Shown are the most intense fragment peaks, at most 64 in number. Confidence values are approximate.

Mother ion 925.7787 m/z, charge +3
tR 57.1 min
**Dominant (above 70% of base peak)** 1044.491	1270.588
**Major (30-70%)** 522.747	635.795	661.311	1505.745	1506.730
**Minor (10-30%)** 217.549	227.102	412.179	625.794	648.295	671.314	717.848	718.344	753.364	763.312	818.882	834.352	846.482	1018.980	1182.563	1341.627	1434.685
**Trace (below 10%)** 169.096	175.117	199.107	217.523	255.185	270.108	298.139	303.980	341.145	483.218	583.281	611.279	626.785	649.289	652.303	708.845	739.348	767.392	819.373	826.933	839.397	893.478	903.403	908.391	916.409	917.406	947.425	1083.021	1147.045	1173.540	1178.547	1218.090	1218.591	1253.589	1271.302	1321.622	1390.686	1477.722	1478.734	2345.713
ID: DGPAAAQQPEREALAPEPLADAC[+57.0215]GGGAR
Match confidence: 0.99
Other candidates: none close
Modifications: carbamidomethylation on C23
Monoisotopic mass: 2774.3042 Da
Error: +3.6 ppm
Cleavages seen: 17 of 27
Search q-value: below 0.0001
Protein: Endoplasmic reticulum metallopeptidase 1 (ERMP1, F1MI95)
Residues: 23-50
Protein's organism: Bos taurus
Measured neutral mass: 2774.314 Da
Interpreted peaks:
y13	1270.588
y11	1044.491
y11++	522.747
b15	1505.745
y13++	635.795
b13++	661.311
internal PE	227.102
y9	834.352
b12++	625.794
y7	648.295
y14	1341.627
y23++	1182.563
y14++	671.314
b15++	753.364
y20++	1018.980
b14++ isotope	718.344
b14++	717.848
y8	763.312
b14	1434.685
b5	412.179
y17-H2O++	818.882
internal PE-CO	199.107
y24++ isotope	1218.591
b4	341.145
b8	739.348
b13-H2O++	652.303
b13	1321.622
b3	270.108
y12	1173.540
y22++	1147.045
y13-H2O++	626.785
b9-NH3	819.373
y21++	1083.021
internal APE	298.139
y10	947.425
b6	483.218
y25++	1253.589
internal PA	169.096
y24++	1218.090
b14-H2O++	708.845
b7	611.279
y1	175.117
a7	583.281

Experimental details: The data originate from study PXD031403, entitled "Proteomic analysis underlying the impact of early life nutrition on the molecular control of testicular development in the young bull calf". Sample organism: Bos taurus. The sample: material: testes parenchyma. The proteins had been digested by trypsin. Measured on Q Exactive (HCD).